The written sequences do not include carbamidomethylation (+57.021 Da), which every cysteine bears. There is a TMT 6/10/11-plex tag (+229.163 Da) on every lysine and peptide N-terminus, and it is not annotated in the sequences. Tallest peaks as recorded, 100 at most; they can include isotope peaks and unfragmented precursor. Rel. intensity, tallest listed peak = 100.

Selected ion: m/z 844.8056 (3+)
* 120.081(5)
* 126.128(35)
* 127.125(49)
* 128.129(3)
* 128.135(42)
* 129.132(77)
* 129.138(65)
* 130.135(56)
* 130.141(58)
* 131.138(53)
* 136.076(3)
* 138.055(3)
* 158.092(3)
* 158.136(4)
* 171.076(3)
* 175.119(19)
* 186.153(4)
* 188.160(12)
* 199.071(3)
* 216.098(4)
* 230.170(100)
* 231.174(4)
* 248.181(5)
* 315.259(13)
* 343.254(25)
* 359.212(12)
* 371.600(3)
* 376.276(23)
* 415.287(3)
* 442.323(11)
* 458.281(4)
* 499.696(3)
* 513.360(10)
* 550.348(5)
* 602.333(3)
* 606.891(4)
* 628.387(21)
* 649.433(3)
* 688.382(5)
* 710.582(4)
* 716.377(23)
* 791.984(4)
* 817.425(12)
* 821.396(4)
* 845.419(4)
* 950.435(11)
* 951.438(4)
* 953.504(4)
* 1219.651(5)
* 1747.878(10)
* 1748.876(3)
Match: IVAN(deam)GKGILAADESVGTMGNR
Posterior probability: 0.90
Chemical formula: C102[13C]8H188N28[15N]2O35S; Mass error: +6.6 ppm; Share of listed intensity explained: 80%; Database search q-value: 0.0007; Source protein: Fructose-bisphosphate aldolase B (Aldob, Q91Y97); Residues: 23-43; Protein's organism: Mus musculus; Precursor neutral mass: 2531.395 Da; Residues the ladder does not order: G5-G7, L9-D12, S14-N20
Marked peaks: y1 +R 175.119; y8 821.396; y9 +E 950.435; b1 +I 343.254; b2 +V 442.323; b3 +A 513.360; b4 +N(deam) 628.387; b7(2+) +GKG 550.348; b8(2+) +I 606.891; b12(2+) 791.984; y1-17 158.092; a1 315.259; cleaved tag 230.170; tag reporter 126.128; tag reporter 127.125; tag reporter 128.129; tag reporter 128.135; tag reporter 129.132; tag reporter 129.138; tag reporter 130.135; tag reporter 130.141; tag reporter 131.138; cleaved tag iso1 231.174; y9 iso1 951.438

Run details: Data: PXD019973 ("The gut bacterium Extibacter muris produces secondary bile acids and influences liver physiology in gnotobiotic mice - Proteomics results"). Derived from Mus musculus. Conditions of this sample: material: liver. Cleavage enzyme: trypsin. The instrument in this experiment was Q Exactive HF.